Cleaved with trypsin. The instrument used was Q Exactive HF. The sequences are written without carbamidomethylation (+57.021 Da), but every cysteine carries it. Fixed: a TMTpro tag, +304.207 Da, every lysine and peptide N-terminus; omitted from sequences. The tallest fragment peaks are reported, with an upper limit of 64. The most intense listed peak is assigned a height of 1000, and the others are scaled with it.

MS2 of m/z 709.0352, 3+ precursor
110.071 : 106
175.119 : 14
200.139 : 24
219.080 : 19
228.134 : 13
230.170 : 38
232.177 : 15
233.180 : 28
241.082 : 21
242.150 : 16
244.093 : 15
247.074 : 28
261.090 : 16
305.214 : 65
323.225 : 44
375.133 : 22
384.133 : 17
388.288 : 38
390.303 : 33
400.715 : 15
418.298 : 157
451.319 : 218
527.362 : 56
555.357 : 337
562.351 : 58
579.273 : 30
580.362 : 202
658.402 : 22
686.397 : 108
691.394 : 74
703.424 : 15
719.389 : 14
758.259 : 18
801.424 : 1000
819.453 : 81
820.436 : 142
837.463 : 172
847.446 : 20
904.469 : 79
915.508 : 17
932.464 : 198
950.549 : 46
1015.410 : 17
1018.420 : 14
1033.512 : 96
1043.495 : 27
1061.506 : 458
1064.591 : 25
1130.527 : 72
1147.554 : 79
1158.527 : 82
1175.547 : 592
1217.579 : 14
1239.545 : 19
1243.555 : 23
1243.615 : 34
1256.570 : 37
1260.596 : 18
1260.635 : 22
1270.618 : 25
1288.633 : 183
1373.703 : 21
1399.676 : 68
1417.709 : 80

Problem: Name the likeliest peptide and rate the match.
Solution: LHMDMENLQEEK [0.99]

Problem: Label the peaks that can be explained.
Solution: 110.071 (immonium H), 200.139 (internal NL-CO), 219.080 (internal MD-CO), 228.134 (internal NL), 242.150 (internal LQ), 244.093 (internal EN), 247.074 (internal MD), 261.090 (internal ME), 305.214 (intact tag), 375.133 (internal MEN), 384.133 (internal HMD), 390.303 (a1), 418.298 (b1), 451.319 (y1), 527.362 (a2), 555.357 (b2), 562.351 (y2-H2O), 579.273 (b7-H2O++), 580.362 (y2), 658.402 (a3), 686.397 (b3), 691.394 (y3-H2O), 801.424 (b4), 819.453 (y4-H2O), 820.436 (y4-NH3), 837.463 (y4), 904.469 (a5), 932.464 (b5), 950.549 (y5), 1033.512 (a6), 1043.495 (b6-H2O), 1061.506 (b6), 1064.591 (y6), 1147.554 (a7), 1158.527 (b7-NH3), 1175.547 (b7), 1260.635 (a8), 1270.618 (b8-H2O), 1288.633 (b8), 1399.676 (b9-NH3)